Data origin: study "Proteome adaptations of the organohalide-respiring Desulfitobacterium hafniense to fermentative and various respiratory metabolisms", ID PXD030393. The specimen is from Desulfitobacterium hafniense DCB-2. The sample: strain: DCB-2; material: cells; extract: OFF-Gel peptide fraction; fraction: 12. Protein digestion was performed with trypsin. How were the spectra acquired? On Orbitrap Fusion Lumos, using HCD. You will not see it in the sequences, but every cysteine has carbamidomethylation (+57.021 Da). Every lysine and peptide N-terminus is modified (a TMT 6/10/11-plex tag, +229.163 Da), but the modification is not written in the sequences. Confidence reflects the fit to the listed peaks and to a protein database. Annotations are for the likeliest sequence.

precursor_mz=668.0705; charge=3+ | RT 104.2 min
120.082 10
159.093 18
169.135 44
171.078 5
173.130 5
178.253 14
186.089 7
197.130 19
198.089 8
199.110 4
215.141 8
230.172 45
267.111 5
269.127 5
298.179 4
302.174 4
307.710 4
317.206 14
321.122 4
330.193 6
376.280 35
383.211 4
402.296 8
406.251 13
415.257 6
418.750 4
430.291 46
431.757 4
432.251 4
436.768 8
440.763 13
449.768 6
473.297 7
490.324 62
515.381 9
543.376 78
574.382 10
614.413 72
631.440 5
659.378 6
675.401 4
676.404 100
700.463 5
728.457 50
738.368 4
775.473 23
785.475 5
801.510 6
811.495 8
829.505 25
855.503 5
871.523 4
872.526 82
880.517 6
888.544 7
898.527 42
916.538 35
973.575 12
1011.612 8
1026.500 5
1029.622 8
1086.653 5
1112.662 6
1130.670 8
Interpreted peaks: 676.404 -> y3; 872.526 -> y5; 543.376 -> b3; 614.413 -> b4; 490.324 -> y2; 728.457 -> b5; 430.291 -> b2; 230.172 -> intact tag; 169.135 -> PV-CO internal; 898.527 -> b7-H2O; 376.280 -> y1; 916.538 -> b7; 829.505 -> b6; 775.473 -> y4; 197.130 -> PV internal; 159.093 -> W immonium; 317.206 -> b1; 973.575 -> y6; 515.381 -> a3; 1029.622 -> b8; 215.141 -> LT internal; 1130.670 -> b9; 1011.612 -> b8-H2O; 811.495 -> b6-H2O; 402.296 -> a2; 436.768 -> y5(2+); 473.297 -> y2-NH3; 186.089 -> AN internal; 888.544 -> a7; 659.378 -> y3-NH3; 330.193 -> y3-NH3(2+); 801.510 -> a6; 1112.662 -> b9-H2O; 700.463 -> a5; 855.503 -> y5-NH3; 1086.653 -> y7; 302.174 -> TSL internal; 383.211 -> PVW internal; 199.110 -> TP internal; 298.179 -> TPV internal
Matches:
1. SLIANTSLTPVWNK, probability 99%
Chemical formula: C86[13C]8H154N20[15N]2O25; Precursor error: +11.6 ppm; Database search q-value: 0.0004; Protein: GTPase HflX (hflX, B8FWD8); Residues: 512-525; Measured neutral mass: 2001.190 Da; Cleavage: one end was not made by the enzyme